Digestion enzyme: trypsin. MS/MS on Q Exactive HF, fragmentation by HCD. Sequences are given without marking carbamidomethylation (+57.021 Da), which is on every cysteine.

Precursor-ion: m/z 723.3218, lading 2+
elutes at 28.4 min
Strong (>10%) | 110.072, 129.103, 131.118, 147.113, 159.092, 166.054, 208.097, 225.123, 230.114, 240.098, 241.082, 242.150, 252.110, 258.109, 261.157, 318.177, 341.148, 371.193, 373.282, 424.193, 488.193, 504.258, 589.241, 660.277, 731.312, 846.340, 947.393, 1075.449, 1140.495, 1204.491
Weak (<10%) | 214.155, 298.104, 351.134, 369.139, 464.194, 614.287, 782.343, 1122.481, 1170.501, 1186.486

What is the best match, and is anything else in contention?
IQEGATDAATHNAM(ox)
Estimated probability: 99%

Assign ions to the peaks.
y1 +M(ox) at 166.054, y3 +NA at 351.134, y4 +H at 488.193, y5 +T at 589.241, y6 +A at 660.277, y7 +A at 731.312, y8 +D at 846.340, y9 +T at 947.393, y11 +GA at 1075.449, y12 +E at 1204.491, b2 +IQ at 242.150, b3 +E at 371.193, y4-CH4SO at 424.193, y8-CH4SO at 782.343, y12-CH4SO at 1140.495, y12-H2O at 1186.486, b2-NH3 at 225.123, a2 at 214.155, int GAT at 230.114, int QE-H2O at 240.098, int HN at 252.110, int QE at 258.109, imm. H at 110.072

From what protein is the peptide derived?
Probable clathrin heavy chain 1 (chc-1, P34574, Caenorhabditis elegans), residues 868 to 881.